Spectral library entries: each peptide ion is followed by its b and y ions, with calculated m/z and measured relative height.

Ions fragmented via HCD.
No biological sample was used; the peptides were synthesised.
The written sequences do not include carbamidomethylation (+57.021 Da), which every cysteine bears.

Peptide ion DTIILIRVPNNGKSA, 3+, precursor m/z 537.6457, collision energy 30
177.087	5.5 y2
217.082	29.0 b2
305.182	4.5 y3
330.166	19.6 b3
443.250	13.6 b4
471.759	9.7 y9++
528.301	41.1 y10++
584.844	95.9 y11++
641.385	100.0 y12++
687.342	10.1 y7
697.928	21.0 y13++
786.410	5.2 y8
942.512	6.6 y9

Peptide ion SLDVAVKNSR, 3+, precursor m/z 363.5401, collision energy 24
175.119	1.5 y1
201.123	9.9 b2
252.648	2.6 y4++
262.151	1.4 y2
302.182	5.6 y5++
316.150	2.3 b3
337.701	31.3 y6++
357.213	0.8 b7++
376.194	10.0 y3
387.235	22.5 y7++
444.749	100.0 y8++
486.256	0.3 b5
501.291	18.9 y9++
504.289	25.5 y4
603.357	17.1 y5
674.394	27.0 y6
773.463	1.4 y7
888.490	0.7 y8

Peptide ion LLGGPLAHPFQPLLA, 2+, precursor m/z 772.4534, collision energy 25
203.139	21.3 y2
227.175	19.3 b2
413.276	41.4 y4
566.319	19.0 b11++
614.846	86.5 b12++
671.388	100.0 b13++
727.930	57.1 b14++
759.451	5.9 b8
1003.572	5.5 b10
1131.631	66.3 b11
1203.688	7.7 y11
1228.684	6.8 b12
1317.731	11.1 y13
1341.768	14.9 b13

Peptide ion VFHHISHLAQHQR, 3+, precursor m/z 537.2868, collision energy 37
175.119	82.1 y1
303.178	13.9 y2
384.203	38.7 b3
440.236	22.2 y3
445.241	13.5 y7++
545.299	17.1 y9++
568.295	57.4 y4
613.829	47.8 y10++
639.332	100.0 y5
752.416	66.2 y6
858.437	17.0 b7
976.507	69.4 y8
1089.591	16.2 y9

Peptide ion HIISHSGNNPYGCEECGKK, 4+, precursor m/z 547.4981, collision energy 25
147.113	3.9 y1
246.634	1.6 y4++
251.150	6.0 b2
294.666	10.7 b5++
311.155	2.3 y5++
320.826	1.4 b9+++
332.229	1.5 y3
338.182	7.3 b6++
353.177	2.7 b10+++
375.676	1.0 y6++
407.532	1.3 b11+++
423.714	3.0 b8++
426.539	1.5 b12+++
451.266	1.1 b4
455.691	5.7 y7++
480.736	100.0 b9++
484.202	8.1 y8++
492.260	4.7 y4
529.262	13.6 b10++
533.889	3.7 y14+++
579.575	1.2 y15+++
608.586	2.7 y16+++
610.794	3.0 b11++
614.260	15.7 y10++
621.302	7.9 y5
639.305	7.5 b12++
646.281	14.9 y17+++
671.282	2.9 y11++
683.975	9.6 y18+++
719.320	2.6 b13++
728.303	2.4 y12++
750.345	6.9 y6
756.814	8.4 y13++
783.841	4.1 b14++
800.330	17.8 y14++
848.363	1.1 b15++
910.376	8.6 y7
912.375	1.2 y16++
960.465	1.2 b9
967.397	36.3 y8
1130.460	1.0 y9

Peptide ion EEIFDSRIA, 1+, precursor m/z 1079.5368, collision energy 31
259.092	11.2 b2
372.177	9.5 b3
446.272	100.0 y4
821.452	19.8 y7
877.405	20.0 b7
950.494	11.1 y8
990.489	5.7 b8

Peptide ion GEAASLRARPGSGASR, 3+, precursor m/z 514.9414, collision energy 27
175.119	20.0 y1
187.071	43.0 b2
258.108	20.3 b3
316.162	20.7 y7++
329.146	9.8 b4
429.731	13.6 y9++
456.754	100.0 b9++
505.281	27.9 b10++
605.818	5.2 b13++
631.316	66.1 y7
641.337	12.5 b14++
643.358	7.1 y13++
678.876	10.0 y14++
684.853	60.0 b15++
685.363	20.0 b7

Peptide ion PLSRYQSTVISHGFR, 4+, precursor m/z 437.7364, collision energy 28
175.119	6.3 y1
211.144	9.3 b2
258.638	28.0 y4++
302.154	18.7 y5++
322.187	2.7 y2
358.696	16.8 y6++
373.203	4.2 b6++
379.209	44.6 y3
408.230	9.9 y7++
467.243	16.3 b8++
476.253	3.8 b13+++
502.270	9.5 y9++
513.267	100.0 y13+++
516.268	31.6 y4
516.777	11.5 b9++
550.962	99.4 y14+++
603.300	50.9 y5
616.835	3.5 b11++
617.341	3.6 b5
716.384	24.3 y6
815.452	5.4 y7
933.479	5.2 b8
1032.547	6.5 b9

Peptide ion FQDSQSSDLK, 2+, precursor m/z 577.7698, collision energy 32
147.113	12.6 y1
260.197	23.6 y2
276.134	37.5 b2
375.224	4.3 y3
391.161	9.9 b3
462.256	6.7 y4
478.193	3.4 b4
504.236	6.1 y9++
549.288	16.7 y5
677.346	7.1 y6
764.378	23.1 y7
879.405	100.0 y8
895.343	1.2 b8
1007.464	6.2 y9

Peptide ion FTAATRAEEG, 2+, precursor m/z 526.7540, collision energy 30
205.082	1.9 y2
249.123	28.1 b2
320.160	2.5 b3
334.124	0.5 y3
367.177	0.4 y7++
391.198	1.3 b4
402.696	0.9 y8++
424.717	0.8 b8++
453.220	1.4 y9++
489.238	0.9 b9++
492.245	0.3 b5
561.263	3.4 y5
648.346	1.4 b6
662.310	17.7 y6
719.383	1.0 b7
733.348	32.1 y7
804.385	100.0 y8
848.426	6.3 b8
905.432	22.3 y9

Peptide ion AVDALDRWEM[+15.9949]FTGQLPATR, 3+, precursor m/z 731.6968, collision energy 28
171.113	35.2 b2
175.119	5.1 y1
222.632	12.2 y4++
276.167	2.4 y2
279.174	2.8 y5++
286.140	29.1 b3
343.203	2.3 y6++
347.204	3.8 y3
357.177	16.7 b4
371.198	5.9 b7++
422.238	2.5 y8++
444.257	100.0 y4
470.261	5.2 b5
495.772	2.0 y9++
528.759	6.1 b9++
557.341	30.5 y5
569.290	3.7 y10++
585.288	2.7 b6
602.277	24.3 b10++
675.811	7.5 b11++
685.399	18.4 y6
726.335	27.1 b12++
726.851	15.2 y12++
741.389	6.6 b7
742.421	90.1 y7
754.846	5.8 b13++
804.901	7.2 y13++
818.875	5.9 b14++
843.468	31.3 y8
862.415	30.9 y14++
875.417	6.2 b15++
918.957	23.5 y15++
927.468	7.9 b8
954.475	19.6 y16++
990.537	13.0 y9
1011.989	90.4 y17++
1056.511	14.7 b9
1137.572	3.6 y10
1203.546	15.6 b10
1350.615	7.0 b11
1451.662	3.1 b12
1508.684	2.0 b13
1636.742	1.7 b14